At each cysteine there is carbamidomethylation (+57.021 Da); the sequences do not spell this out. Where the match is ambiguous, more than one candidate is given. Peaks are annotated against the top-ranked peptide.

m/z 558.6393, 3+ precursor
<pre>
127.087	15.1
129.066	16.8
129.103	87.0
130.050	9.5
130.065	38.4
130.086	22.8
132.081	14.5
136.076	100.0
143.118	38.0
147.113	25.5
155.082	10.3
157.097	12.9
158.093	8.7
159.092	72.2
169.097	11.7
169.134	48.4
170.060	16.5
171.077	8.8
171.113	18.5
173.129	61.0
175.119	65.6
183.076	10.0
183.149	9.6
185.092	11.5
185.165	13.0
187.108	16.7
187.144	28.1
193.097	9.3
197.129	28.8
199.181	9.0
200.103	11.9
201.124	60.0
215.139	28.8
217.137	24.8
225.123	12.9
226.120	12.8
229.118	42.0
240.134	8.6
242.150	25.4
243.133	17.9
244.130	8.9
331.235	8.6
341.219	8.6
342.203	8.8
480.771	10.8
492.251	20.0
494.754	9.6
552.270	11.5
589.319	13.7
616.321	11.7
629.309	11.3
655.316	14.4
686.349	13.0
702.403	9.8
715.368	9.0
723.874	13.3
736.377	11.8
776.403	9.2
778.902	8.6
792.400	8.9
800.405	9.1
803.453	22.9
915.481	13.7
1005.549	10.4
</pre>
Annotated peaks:
y_1-H2O+: 129.103
a_2+: 201.124
b_2+: 229.118
y_1+: 147.113
y_7+: 803.453
y_1-NH3+: 130.086
y_5+: 589.319
y_9+: 1005.549
y_6+: 702.403
b_3+: 342.203
y_3+: 331.235
Proposed sequence: VELQAQTTTLEQ(+0.98)AIK [0.98]
PTMs: deamidation on Q12 | Intensity explained: 23% | Bonds covered: 8 of 14 | Source protein: Filensin (BFSP1, Q12934) | Residues: 240-254 | Species: Homo sapiens | Observed mass: 1672.896 Da | Order taken from the database: V1-E2, Q4-Q6, E11-Q12, A13-I14

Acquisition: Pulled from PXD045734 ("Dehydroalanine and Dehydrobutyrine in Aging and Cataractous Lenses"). Sampled organism(s): Homo sapiens. Sample details: material: lens fiber cells; extract: urea-soluble fraction; lens region: inner nucleus. Protein digestion was performed with trypsin. Fragmentation: HCD; instrument: Q Exactive.